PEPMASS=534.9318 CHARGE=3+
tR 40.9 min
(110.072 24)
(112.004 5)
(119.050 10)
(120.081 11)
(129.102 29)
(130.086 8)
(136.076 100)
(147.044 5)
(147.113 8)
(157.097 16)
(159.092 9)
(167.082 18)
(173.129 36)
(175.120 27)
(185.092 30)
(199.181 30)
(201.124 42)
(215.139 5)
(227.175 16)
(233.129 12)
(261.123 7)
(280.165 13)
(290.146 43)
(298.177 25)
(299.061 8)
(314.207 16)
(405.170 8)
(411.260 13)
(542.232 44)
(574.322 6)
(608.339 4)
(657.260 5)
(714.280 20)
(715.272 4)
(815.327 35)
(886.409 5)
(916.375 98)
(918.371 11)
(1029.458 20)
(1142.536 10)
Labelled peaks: y1 +R at 175.120 | y2 +D at 290.146 | y3 +D at 405.170 | y4 +H at 542.232 | y5 +D at 657.260 | y6 +G at 714.280 | y7 +T at 815.327 | y8 +T at 916.375 | y9 +I at 1029.458 | y10 +L at 1142.536 | b2 +YP at 261.123 | b5 +SIL at 574.322 | a2 at 233.129 | internal PS-CO at 157.097 | internal PS-H2O at 167.082 | internal SI-CO at 173.129 | internal PS at 185.092 | internal IL-CO at 199.181 | internal SI at 201.124 | internal IT at 215.139 | internal IL at 227.175 | internal PSI-H2O at 280.165 | internal PSI at 298.177 | internal SIL at 314.207 | internal PSIL at 411.260 | imm H at 110.072 | imm Y at 136.076
Assignment: YPSILITTGDHDDR
Reliability: 99%
PTMs: none; Precursor mass error: +3.1 ppm; Share of listed intensity explained: 86%; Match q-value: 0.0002

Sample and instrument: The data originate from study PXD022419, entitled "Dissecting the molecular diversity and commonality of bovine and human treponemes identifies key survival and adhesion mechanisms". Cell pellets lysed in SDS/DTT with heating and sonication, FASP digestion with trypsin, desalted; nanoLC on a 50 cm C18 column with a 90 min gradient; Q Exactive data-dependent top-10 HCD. Conditions of this sample: organism: Treponema pedis; material: cell pellet. Proteolysis was carried out with trypsin. Spectra were acquired on Q Exactive.